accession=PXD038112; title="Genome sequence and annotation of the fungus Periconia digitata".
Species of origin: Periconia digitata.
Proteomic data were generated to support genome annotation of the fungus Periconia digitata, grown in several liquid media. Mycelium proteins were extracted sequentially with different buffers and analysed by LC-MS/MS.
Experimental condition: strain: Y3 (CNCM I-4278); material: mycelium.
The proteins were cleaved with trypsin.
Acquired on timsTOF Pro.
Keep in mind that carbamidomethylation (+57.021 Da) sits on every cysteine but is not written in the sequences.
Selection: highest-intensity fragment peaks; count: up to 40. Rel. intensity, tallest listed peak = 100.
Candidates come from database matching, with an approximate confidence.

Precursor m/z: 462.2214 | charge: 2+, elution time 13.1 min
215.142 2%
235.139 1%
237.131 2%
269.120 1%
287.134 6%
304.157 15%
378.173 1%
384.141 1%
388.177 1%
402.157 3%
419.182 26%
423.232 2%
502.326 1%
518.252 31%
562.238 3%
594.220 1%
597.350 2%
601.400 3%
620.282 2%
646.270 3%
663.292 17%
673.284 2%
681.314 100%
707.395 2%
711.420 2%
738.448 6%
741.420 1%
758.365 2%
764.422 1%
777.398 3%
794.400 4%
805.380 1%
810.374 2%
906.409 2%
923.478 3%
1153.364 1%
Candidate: EIYVDER, probability 99%
Modified residues: none | Molecular formula: C40H62N10O15 | Calculated monoisotopic mass: 922.4396 Da | Precursor mass error: -12.3 ppm | Share of listed intensity explained: 80% | Cleavages seen: 5 of 6 | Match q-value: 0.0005 | Protein: Phosphomannomutase (PDIGIT_LOCUS14686, A0A9W4UU44) | Location: 240-246 | Residues whose order the peaks leave open: E6-R7
Identified fragments: 304.157: y2 +ER; 419.182: y3 +D; 518.252: y4 +V; 681.314: y5 +Y; 794.400: y6 +I; 620.282: b5; 287.134: y2-NH3; 402.157: y3-NH3; 663.292: y5-H2O; 388.177: b3-H2O; 215.142: a2